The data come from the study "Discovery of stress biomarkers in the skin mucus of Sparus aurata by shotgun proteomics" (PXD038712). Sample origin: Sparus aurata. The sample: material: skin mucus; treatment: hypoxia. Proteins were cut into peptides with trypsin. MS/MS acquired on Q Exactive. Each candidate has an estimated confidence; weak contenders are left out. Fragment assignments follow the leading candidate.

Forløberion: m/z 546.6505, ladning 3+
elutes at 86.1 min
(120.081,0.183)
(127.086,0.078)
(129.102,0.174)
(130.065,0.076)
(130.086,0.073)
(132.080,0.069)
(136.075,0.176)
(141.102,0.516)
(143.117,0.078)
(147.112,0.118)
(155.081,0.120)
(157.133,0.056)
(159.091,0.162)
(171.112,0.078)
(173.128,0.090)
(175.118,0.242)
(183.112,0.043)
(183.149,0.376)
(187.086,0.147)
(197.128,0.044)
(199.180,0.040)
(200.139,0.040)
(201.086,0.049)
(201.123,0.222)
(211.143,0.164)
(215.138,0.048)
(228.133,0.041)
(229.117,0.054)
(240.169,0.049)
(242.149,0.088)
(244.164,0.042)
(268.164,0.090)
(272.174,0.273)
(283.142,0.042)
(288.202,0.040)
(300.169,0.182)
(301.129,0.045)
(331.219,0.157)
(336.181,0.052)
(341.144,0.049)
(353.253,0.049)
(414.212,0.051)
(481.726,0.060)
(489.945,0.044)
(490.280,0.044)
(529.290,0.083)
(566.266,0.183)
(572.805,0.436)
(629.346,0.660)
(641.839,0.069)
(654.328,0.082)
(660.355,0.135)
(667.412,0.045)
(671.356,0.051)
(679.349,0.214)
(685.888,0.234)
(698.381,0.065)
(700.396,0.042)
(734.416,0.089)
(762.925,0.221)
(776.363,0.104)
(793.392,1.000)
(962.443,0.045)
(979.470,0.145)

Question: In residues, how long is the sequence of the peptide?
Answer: 15 residues.

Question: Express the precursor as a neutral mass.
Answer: First m/z − 1.00728, then × 3: 1636.930 Da.

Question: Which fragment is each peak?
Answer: 629.346: y11++, 572.805: y10++, 175.118: y1+, 685.888: y12++, 762.925: y14++, 331.219: y2+, 268.164: b3+, 734.416: y13++, 529.290: y9++, 654.328: y5-NH3+, 171.112: b2+, 143.117: a2+, 336.181: y5++, 671.356: y5+, 240.169: a3+, 341.144: internal PQD, 490.280: y13+++ 13C, 489.945: y13+++

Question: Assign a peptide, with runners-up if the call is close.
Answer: LGPILSSVSIPQDRR (99%)
Likely interfering peptide: LWNLNNYR, charge 2, m/z 546.78; its peaks: 300.169: b2+, 414.212: b3+, 566.266: y4+, 679.349: y5+, 793.392: y6+, 979.470: y7+